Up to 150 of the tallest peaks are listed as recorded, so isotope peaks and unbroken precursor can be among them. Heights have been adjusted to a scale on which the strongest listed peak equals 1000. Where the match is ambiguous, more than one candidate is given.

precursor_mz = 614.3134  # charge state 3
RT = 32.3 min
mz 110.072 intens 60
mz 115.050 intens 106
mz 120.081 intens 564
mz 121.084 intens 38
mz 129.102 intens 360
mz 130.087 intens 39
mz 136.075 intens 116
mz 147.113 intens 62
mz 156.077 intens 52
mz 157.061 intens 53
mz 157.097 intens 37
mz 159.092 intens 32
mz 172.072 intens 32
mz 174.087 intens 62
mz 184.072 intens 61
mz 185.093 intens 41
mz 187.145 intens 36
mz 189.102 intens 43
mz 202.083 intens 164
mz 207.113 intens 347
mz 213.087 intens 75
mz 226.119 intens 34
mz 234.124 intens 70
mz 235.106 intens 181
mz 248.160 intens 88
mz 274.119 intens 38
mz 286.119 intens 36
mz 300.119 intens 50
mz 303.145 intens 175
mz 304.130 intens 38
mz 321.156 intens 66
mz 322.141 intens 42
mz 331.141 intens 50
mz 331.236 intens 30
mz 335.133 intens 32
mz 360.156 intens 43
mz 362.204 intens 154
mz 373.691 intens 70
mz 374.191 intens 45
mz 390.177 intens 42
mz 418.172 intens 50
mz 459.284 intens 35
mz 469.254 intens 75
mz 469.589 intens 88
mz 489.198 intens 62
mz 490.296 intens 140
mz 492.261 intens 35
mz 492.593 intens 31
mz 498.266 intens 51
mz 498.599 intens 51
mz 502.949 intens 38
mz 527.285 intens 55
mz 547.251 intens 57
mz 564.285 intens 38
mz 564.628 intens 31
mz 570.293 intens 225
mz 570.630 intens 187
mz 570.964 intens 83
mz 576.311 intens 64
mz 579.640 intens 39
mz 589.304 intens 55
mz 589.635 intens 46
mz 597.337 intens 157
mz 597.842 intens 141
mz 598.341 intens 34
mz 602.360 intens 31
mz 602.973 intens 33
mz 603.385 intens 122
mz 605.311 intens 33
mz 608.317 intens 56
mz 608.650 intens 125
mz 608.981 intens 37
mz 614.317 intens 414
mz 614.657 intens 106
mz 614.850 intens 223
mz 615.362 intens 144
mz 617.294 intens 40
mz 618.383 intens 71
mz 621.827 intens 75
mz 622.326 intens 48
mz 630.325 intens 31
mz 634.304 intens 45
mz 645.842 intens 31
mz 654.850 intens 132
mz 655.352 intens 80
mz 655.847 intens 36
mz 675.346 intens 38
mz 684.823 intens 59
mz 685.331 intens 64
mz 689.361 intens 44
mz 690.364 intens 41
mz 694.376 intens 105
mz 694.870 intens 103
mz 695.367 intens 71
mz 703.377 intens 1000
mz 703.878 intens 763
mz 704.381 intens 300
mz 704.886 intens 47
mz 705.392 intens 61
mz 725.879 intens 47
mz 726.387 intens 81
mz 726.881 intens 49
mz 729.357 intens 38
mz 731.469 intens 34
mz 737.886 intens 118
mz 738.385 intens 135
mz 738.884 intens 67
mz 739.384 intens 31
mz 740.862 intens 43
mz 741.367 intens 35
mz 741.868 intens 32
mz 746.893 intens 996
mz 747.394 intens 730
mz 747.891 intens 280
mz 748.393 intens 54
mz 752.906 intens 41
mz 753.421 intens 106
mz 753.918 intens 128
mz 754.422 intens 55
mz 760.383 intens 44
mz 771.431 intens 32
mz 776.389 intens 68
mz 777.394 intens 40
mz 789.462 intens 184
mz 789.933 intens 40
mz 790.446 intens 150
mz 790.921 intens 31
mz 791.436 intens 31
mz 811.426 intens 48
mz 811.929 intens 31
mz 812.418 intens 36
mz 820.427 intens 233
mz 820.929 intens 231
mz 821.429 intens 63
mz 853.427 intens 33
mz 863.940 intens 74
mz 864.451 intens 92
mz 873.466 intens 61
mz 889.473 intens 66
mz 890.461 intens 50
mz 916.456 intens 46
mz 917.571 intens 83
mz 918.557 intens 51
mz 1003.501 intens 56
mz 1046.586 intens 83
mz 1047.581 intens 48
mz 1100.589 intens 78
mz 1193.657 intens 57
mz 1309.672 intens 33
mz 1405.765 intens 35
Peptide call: GGSFSPDFEKWLKNTK
Probability correct: 0.99
Close rivals: none close
Modifications: none; Mass error: +1.5 ppm; Explained intensity: 63%; Bond coverage: 13 of 15; Taxon: Akkermansia muciniphila; Observed mass: 1839.918 Da
Peak identities:
115.050	b2
120.081	F immonium
121.084	F immonium isotope
129.102	y1-H2O
130.087	y1-NH3
147.113	y1
157.097	internal SP-CO
159.092	W immonium
174.087	a3
184.072	b3-H2O
185.093	internal SP
202.083	b3
207.113	internal SF-CO
213.087	internal PD
235.106	internal SF
248.160	y2
300.119	internal SPD
304.130	internal SFS-H2O
322.141	internal SFS
331.141	b4-H2O
360.156	internal PDF
362.204	y3
418.172	b5-H2O
459.284	y7++
489.198	internal PDFE
490.296	y4
597.337	y9++
597.842	y9++ isotope
598.341	y9++ 2nd isotope
603.385	y5
608.317	precursor-H2O+++
614.317	precursor+++
614.657	precursor+++ isotope
617.294	internal PDFEK
645.842	y10-H2O++
654.850	y10++
655.352	y10++ isotope
694.376	y11-H2O++
703.377	y11++
703.878	y11++ isotope
704.381	y11++ 2nd isotope
704.886	y11++ 3rd isotope
737.886	y12-H2O++
738.385	y12-NH3++
738.884	y12-NH3++ isotope
739.384	y12-NH3++ 2nd isotope
746.893	y12++
747.394	y12++ isotope
747.891	y12++ 2nd isotope
748.393	y12++ 3rd isotope
789.462	y6
811.426	y13-H2O++
811.929	y13-H2O++ isotope
820.427	y13++
820.929	y13++ isotope
821.429	y13++ 2nd isotope
863.940	y14++
1193.657	y9
Another precursor seems to contribute: NFKAEVYVLTKEEGGR/3 at m/z 613.99, with y5 547.251, y6 675.346, b6 689.361, y7 776.389, y8 889.473

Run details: Sample origin: Akkermansia muciniphila ATCC BAA-835. The sample: strain: MucT (ATCC BAA-835); material: cells; medium: basal medium; treatment: vehicle control; time: 12 h. For digestion, trypsin was used. Mass spectrometer Orbitrap Exploris 480, fragmentation HCD.